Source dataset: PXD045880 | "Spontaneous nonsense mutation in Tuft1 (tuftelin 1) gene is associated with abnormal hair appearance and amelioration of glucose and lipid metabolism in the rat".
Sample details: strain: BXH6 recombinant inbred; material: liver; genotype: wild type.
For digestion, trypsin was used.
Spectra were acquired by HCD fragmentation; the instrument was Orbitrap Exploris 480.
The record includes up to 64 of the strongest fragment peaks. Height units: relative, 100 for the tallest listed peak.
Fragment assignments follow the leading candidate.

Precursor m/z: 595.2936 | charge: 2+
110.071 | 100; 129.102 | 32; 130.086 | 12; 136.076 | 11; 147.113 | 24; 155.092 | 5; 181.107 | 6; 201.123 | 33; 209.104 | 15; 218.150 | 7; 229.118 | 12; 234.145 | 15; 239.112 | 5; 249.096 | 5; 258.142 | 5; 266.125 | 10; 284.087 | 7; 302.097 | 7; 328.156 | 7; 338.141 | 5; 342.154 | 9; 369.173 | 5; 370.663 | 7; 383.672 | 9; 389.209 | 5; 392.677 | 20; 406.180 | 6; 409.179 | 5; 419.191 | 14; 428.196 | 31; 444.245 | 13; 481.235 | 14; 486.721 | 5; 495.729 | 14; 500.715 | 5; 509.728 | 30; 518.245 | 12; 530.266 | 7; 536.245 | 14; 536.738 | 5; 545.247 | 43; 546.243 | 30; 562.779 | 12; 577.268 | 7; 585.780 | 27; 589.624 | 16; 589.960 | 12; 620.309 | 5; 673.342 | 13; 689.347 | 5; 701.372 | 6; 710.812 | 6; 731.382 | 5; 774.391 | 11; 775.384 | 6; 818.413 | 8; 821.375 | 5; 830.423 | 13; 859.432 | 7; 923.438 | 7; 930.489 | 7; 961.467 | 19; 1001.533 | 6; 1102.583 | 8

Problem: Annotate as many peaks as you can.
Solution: 129.102 = y1-H2O; 130.086 = y1-NH3; 147.113 = y1; 201.123 = a2; 218.150 = y2; 229.118 = b2; 444.245 = y4; 481.235 = y8^2; 486.721 = b8^2; 830.423 = y7; 961.467 = y8

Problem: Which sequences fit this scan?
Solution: DIMEEKPEAK
How sure: 99%